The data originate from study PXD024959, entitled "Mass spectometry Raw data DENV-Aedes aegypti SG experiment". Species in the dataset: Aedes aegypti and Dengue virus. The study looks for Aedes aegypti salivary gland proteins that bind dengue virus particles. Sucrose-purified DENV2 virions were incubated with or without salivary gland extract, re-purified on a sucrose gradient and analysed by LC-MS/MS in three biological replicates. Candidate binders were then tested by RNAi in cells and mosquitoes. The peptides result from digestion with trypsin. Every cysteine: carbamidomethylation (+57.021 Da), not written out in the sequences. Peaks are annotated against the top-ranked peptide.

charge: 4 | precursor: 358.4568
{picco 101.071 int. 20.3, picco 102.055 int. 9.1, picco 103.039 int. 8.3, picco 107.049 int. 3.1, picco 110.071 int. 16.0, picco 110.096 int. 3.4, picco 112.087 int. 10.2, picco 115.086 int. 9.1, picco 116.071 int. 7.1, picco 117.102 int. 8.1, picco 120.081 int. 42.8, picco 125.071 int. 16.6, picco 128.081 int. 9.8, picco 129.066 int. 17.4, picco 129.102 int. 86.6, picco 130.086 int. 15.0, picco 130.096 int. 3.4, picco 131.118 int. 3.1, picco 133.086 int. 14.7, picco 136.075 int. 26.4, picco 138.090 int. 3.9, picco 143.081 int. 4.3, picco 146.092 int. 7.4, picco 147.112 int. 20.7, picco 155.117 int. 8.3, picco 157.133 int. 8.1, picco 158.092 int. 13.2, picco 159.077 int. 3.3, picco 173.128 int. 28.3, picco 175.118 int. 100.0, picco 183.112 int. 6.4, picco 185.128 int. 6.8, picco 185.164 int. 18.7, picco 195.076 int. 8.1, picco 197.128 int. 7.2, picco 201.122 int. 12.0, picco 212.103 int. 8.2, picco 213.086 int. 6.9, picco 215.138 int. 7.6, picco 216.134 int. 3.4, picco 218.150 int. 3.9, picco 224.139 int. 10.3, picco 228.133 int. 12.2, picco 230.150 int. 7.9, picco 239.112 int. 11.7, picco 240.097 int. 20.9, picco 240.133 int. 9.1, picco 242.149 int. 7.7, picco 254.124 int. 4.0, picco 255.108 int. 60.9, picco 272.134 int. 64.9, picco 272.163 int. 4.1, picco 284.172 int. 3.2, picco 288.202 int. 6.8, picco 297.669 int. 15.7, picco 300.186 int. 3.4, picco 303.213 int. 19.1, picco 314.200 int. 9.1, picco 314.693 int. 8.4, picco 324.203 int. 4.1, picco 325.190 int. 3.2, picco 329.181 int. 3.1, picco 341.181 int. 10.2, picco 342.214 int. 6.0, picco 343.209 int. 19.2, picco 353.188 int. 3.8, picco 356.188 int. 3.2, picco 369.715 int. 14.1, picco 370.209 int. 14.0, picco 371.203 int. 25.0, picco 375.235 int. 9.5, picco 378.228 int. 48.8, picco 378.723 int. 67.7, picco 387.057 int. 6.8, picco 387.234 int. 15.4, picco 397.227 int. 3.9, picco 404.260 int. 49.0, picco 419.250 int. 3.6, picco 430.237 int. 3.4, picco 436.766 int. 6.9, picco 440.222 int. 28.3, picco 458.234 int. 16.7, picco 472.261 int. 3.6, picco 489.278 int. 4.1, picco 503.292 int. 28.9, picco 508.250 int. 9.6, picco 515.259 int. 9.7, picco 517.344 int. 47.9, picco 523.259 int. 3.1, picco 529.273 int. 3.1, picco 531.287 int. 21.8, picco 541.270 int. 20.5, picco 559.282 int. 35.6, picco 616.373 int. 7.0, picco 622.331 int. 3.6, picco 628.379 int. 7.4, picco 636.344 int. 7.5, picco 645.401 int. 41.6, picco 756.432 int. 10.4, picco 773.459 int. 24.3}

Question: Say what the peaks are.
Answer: 175.118 [y1 +R]; 303.213 [y2 +K]; 404.260 [y3 +T]; 517.344 [y4 +L]; 645.401 [y5 +Q]; 773.459 [y6 +Q]; 387.234 [y6(2+)]; 436.766 [y7(2+) +V]; 272.134 [b2 +N(deam)R]; 371.203 [b3 +V]; 458.234 [b4 +S]; 559.282 [b5 +T]; 158.092 [y1-17]; 628.379 [y5-17]; 314.200 [y5-18(2+)]; 314.693 [y5-17(2+)]; 756.432 [y6-17]; 378.228 [y6-18(2+)]; 378.723 [y6-17(2+)]; 254.124 [b2-18]; 255.108 [b2-17]; 353.188 [b3-18]; 440.222 [b4-18]; 541.270 [b5-18]; 343.209 [a3]; 430.237 [a4]; 531.287 [a5]; 173.128 [int TV-28]; 183.112 [int TV-18]; 197.128 [int LT-18]; 201.122 [int TV]; 215.138 [int LT]; 228.133 [int VQ]; 230.150 [int TK]; 242.149 [int QL]; 329.181 [int TVQ]; 370.209 [int QQL]; 101.071 [Q immonium]; 112.087 [R-17 immonium]

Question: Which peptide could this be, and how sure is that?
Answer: N(deam)RVSTVQQLTKR [confident, 99%]

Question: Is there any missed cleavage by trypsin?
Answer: The enzyme failed to cut after R2 and K11, giving a count of 2.

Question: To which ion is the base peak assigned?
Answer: The signal at m/z 175.118 is annotated y1: the last residue (R), charge 1+.